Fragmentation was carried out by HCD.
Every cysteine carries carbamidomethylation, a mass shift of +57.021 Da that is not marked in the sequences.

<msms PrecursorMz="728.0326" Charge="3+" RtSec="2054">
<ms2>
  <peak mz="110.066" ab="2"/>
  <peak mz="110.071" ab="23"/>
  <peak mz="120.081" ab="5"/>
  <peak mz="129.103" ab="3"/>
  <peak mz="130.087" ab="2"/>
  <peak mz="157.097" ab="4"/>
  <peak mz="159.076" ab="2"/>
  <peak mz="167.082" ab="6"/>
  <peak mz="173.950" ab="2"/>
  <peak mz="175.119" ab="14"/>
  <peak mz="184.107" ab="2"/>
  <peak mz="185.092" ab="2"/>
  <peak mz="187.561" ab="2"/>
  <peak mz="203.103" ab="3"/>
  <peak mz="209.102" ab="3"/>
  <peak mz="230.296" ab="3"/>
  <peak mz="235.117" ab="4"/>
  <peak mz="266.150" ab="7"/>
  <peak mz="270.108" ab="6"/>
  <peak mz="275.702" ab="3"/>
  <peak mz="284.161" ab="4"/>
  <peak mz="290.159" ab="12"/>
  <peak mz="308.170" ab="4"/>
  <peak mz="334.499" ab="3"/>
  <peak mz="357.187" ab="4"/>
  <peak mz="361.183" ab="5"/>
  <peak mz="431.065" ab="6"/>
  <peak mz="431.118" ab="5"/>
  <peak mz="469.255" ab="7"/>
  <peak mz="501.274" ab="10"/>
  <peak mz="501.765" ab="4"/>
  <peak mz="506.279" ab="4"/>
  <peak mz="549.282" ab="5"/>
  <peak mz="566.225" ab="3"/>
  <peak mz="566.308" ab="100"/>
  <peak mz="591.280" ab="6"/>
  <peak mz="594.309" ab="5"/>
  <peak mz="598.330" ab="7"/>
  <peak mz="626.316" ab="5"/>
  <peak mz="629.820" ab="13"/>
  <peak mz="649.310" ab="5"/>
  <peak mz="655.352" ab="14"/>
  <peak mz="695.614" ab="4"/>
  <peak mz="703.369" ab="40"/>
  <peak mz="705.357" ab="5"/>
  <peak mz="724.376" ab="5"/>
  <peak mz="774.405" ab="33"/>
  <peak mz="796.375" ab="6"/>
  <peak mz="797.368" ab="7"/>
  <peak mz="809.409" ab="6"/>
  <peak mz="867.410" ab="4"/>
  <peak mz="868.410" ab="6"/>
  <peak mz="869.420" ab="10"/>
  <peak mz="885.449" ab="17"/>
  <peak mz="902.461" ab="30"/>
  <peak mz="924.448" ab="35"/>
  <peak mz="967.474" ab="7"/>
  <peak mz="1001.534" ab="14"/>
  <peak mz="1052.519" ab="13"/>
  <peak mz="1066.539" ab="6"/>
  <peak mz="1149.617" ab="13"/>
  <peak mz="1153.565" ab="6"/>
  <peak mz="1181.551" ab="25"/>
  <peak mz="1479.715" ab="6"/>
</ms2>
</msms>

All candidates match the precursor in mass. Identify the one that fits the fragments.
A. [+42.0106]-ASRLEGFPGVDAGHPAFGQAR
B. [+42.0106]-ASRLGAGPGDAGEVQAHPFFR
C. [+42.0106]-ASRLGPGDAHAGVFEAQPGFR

Candidate B. Matched b and y ions per candidate: 2 for A, 18 for B and 2 for C.

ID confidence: firm, 99%
Interpreted peaks:
175.12 → y(1)
469.26 → y(3)
566.31 → y(4)
703.37 → y(5)
774.41 → y(6)
902.46 → y(7)
1001.53 → y(8)
501.27 → y(8)^2
594.31 → y(10)^2
629.82 → y(11)^2
357.19 → b(3)
598.33 → b(6)
655.35 → b(7)
924.45 → b(10)
1052.52 → b(12)
1181.55 → b(13)
591.28 → b(13)^2
1479.72 → b(16)
549.28 → y(4)-NH3
1153.57 → a(13)
209.10 → internal AH
235.12 → internal HP
270.11 → internal PGD
110.07 → immonium H
120.08 → immonium F